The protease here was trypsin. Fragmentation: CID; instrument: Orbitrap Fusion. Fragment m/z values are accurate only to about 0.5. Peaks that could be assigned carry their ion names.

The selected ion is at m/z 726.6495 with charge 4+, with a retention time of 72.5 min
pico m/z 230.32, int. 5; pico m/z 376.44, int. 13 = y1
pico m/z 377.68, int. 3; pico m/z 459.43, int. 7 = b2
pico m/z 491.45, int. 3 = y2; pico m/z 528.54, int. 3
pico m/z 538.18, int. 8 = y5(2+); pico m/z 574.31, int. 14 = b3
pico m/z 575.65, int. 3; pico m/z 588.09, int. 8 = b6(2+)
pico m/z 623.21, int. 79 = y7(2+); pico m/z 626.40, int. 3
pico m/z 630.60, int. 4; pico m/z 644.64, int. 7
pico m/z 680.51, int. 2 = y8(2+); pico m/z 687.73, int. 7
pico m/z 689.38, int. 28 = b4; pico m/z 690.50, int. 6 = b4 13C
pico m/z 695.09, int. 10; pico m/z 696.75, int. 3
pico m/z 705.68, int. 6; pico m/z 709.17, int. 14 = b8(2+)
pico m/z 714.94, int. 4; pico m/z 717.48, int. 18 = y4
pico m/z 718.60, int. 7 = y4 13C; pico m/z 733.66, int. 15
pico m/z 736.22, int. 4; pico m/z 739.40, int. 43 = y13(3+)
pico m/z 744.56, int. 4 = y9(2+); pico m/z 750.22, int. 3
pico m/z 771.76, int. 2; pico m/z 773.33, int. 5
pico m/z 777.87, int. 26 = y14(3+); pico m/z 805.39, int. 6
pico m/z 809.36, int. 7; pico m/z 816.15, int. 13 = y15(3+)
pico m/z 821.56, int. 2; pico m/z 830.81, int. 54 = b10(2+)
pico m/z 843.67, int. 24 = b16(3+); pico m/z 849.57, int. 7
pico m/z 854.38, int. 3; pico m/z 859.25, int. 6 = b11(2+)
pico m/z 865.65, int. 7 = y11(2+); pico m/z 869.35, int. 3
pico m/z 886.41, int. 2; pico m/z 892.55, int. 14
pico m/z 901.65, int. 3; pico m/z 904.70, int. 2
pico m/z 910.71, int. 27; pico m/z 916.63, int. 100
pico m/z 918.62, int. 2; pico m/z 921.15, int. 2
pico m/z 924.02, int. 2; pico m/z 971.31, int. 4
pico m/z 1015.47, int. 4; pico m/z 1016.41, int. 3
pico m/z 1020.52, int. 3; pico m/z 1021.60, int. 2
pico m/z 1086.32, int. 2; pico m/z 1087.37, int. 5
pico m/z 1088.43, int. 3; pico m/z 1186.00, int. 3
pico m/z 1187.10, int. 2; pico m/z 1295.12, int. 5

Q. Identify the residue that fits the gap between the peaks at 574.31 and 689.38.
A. Observed 115.07, residue mass 115.03, matched to aspartate (D).

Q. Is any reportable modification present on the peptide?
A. Yes; a TMT 6/10/11-plex tag on the N-terminus, a TMT 6/10/11-plex tag on K6, a TMT 6/10/11-plex tag on K13 and a TMT 6/10/11-plex tag on K17.

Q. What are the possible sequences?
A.
- [+229.1629]-NDDDQK[+229.1629]IEQDGIK[+229.1629]PEDK[+229.1629] (secure)

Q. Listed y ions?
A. y1, y2, y4, y5, y7, y8, y9, y11, y13, y14 and y15.

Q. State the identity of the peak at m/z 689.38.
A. The annotation at m/z 689.38 is b4, which stands for the first 4 residues (NDDD), charge 1+.